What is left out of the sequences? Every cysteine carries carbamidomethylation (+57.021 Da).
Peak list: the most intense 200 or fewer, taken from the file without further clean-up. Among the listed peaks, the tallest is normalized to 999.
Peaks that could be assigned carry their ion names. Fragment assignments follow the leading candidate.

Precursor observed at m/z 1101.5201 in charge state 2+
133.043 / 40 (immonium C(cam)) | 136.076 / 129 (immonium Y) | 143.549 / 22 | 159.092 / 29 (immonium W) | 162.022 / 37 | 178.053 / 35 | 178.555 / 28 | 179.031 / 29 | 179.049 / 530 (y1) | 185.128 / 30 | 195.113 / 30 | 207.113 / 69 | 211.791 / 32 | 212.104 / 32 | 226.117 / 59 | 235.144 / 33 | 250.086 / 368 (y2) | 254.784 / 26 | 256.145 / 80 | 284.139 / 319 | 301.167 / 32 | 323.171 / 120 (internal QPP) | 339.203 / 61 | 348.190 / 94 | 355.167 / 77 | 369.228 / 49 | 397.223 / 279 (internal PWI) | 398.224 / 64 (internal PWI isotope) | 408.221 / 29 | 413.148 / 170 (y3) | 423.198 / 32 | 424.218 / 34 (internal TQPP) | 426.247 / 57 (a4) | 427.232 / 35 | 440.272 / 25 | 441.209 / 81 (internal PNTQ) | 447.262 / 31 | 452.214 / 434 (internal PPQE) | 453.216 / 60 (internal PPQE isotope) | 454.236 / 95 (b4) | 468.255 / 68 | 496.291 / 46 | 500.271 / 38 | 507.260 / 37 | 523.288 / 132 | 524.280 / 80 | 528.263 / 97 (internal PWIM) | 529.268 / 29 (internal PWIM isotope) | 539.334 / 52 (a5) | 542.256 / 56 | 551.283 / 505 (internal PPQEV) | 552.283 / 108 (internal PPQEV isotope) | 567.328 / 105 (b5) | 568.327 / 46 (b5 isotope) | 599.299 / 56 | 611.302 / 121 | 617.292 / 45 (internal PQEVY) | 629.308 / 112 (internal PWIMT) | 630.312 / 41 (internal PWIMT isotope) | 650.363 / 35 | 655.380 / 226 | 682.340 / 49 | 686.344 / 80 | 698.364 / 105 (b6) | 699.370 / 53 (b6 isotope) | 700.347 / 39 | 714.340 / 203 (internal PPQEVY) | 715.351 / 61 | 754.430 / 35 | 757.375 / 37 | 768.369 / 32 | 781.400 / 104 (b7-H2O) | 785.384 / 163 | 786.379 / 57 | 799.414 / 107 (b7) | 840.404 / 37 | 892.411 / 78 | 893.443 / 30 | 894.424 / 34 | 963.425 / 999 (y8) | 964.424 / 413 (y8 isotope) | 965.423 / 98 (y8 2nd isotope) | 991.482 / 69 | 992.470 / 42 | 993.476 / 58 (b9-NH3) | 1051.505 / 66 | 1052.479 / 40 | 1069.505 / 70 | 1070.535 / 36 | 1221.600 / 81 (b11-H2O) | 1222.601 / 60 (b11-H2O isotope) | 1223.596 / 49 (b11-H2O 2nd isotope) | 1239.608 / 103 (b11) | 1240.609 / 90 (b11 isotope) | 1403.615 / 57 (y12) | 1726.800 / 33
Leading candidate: VAPWIMTPNTQPPQEVYAC [0.90]
Mods: only the fixed ones
Molecular formula: C99H148N24O29S2
Calculated monoisotopic mass: 2201.0285 Da
Error: -1.3 ppm
Residues the ladder does not order: V1-W4, P8-Q11, P12-V16

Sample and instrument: The proteins underwent trypsin digestion. Fragment spectra were generated by HCD and measured on Q Exactive.